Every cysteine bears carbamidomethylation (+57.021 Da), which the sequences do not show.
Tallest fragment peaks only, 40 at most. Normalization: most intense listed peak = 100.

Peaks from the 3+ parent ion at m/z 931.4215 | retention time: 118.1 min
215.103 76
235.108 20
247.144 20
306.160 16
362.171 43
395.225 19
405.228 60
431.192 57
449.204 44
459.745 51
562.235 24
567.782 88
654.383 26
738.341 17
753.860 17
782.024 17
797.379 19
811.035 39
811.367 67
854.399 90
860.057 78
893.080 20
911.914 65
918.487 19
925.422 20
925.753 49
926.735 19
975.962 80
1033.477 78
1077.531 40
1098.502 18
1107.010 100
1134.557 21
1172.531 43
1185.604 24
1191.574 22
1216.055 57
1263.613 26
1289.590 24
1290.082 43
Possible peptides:
* DVFSMFDKDNSGSIDTDELRDVMR - 0.99
Share of listed intensity explained: 89%; Bond coverage: 16 of 23; Observed mass: 2791.243 Da; Residues whose order the peaks leave open: G12-D15, T16-D17, L19-D21, M23-R24
Assigned peaks:
  215.103 b2
  235.108 internal FS
  247.144 internal VF
  306.160 y2
  362.171 b3
  395.225 y6²⁺
  405.228 y3
  431.192 b4-H2O
  449.204 b4
  459.745 y7²⁺
  562.235 b5-H2O
  567.782 y9²⁺
  753.860 y13²⁺
  797.379 y14²⁺
  811.035 y21³⁺
  811.367 y21³⁺ 13C
  854.399 y15²⁺
  860.057 y22³⁺
  893.080 y23³⁺
  911.914 y16²⁺
  918.487 y7
  925.422 precursor-H2O³⁺
  925.753 precursor-NH3³⁺
  975.962 y17²⁺
  1033.477 y18²⁺
  1098.502 y19-NH3²⁺
  1107.010 y19²⁺
  1134.557 y9
  1172.531 y20²⁺
  1216.055 y21²⁺
  1289.590 y22²⁺
  1290.082 y22²⁺ 13C

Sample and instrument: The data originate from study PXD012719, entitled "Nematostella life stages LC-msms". Sample: Nematostella vectensis. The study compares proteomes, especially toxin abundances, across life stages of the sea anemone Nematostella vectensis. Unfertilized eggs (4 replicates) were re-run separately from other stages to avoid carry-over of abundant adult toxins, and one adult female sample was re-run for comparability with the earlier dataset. Proteins were digested with trypsin. Run on Q Exactive, fragmented with HCD.